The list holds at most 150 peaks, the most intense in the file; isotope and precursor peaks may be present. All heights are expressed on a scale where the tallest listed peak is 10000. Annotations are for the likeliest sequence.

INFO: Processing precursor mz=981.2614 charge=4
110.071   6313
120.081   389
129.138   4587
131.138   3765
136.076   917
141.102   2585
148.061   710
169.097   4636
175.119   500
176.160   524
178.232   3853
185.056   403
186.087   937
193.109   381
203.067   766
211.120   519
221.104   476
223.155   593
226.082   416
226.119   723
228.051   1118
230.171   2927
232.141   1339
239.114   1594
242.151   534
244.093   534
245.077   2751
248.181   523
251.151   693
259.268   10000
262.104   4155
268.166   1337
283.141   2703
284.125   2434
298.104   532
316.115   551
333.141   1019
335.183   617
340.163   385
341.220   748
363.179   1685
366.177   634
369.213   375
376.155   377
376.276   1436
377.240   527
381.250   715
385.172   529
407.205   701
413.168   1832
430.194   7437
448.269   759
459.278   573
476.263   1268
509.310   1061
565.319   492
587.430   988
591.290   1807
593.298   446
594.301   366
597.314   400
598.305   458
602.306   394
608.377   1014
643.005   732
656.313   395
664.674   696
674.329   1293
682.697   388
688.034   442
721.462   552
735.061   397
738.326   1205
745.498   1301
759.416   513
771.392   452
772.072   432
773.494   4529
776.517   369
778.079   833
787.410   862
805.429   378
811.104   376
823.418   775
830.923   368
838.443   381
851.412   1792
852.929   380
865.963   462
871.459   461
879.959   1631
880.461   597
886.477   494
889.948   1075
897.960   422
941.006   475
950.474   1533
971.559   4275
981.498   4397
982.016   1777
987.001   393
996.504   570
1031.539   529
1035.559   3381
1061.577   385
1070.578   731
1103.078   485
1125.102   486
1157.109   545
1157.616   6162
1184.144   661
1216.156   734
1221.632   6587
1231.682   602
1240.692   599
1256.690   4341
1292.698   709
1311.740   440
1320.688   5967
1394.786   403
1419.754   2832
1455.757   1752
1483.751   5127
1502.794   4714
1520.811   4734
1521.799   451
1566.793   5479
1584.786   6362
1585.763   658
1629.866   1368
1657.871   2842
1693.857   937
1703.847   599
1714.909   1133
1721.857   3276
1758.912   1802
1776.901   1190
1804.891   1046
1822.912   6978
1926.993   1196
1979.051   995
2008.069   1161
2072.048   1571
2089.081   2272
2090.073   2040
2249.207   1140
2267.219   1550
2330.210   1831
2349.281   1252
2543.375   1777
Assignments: 148.061 -> y1 +E; 262.104 -> y2 +N; 333.141 -> y3 +A; 430.194 -> y4 +P; 587.430 -> b1 +[+229.1629]-K[+229.1629]; 773.494 -> b3 +AD; 1035.559 -> b5 +M[+15.9949]D; 1221.632 -> b7 +GE; 1320.688 -> b8 +V; 1483.751 -> b9 +Y; 1584.786 -> b10 +T; 1721.857 -> b11 +H; 1822.912 -> b12 +T; 735.061 -> b16^3+; 2543.375 -> b19 +QVL; 244.093 -> y2-H2O; 245.077 -> y2-NH3; 316.115 -> y3-NH3; 413.168 -> y4-NH3; 787.410 -> y14-H2O^2+; 971.559 -> b5-CH4SO; 1157.616 -> b7-CH4SO; 602.306 -> b7-H2O^2+; 1256.690 -> b8-CH4SO; 1419.754 -> b9-CH4SO; 1520.811 -> b10-CH4SO; 1566.793 -> b10-H2O; 1657.871 -> b11-CH4SO; 1703.847 -> b11-H2O; 852.929 -> b11-NH3^2+; 1758.912 -> b12-CH4SO; 1804.891 -> b12-H2O; 1926.993 -> b14-CH4SO; 987.001 -> b14-H2O^2+; 2072.048 -> b15-H2O; 2267.219 -> b17-CH4SO; 1157.109 -> b17-H2O^2+; 745.498 -> a3; 1292.698 -> a8; 1455.757 -> a9; 1693.857 -> a11; 141.102 -> int(PA-CO); 169.097 -> int(PA); 186.087 -> int(AN); 211.120 -> int(TH-CO); 221.104 -> int(TH-H2O); 223.155 -> int(HI-CO); 226.119 -> int(PQ); 239.114 -> int(TH); 242.151 -> int(IQ); 251.151 -> int(HI); 268.166 -> int(PAV); 283.141 -> int(PAN); 340.163 -> int(THT); 341.220 -> int(VIQ); 363.179 -> int(PQH); 366.177 -> int(HID); 369.213 -> int(TPAV); 376.155 -> int(IDM[+15.9949]); 381.250 -> int(PAVI); 407.205 -> int(HTPA); 476.263 -> int(LPQH); 509.310 -> int(PAVIQ); 591.290 -> int(PQHID); 608.377 -> int(PAVIQV); 738.326 -> int(PQHIDM[+15.9949]); 110.071 -> Imm-H; 136.076 -> Imm-Y; 230.171 -> intact tag; 129.138 -> reporter; 131.138 -> reporter
Putative peptide: [+229.1629]-K[+229.1629]ADM[+15.9949]DGEVYTHTPAVIQVLPQHIDM[+15.9949]LVPANE
Match probability: 0.90
Error: +2.7 ppm
Share of listed intensity explained: 66%
From protein: Putative lipid kinase BmrU (bmrU, P39074)
Location: 267-297
Order not shown by the fragments: A2-D3, M4-D5, G6-E7, P13-I16, Q17-L19, P20-V27

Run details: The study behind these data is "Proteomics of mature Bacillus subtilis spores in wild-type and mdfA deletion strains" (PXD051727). The biological material was derived from Bacillus subtilis PY79. Experimental condition: strain: PY79; material: mature spores; extract: high pH reversed-phase peptide fraction; fraction: 4. Digestion enzyme: trypsin. Data were collected on Orbitrap Fusion.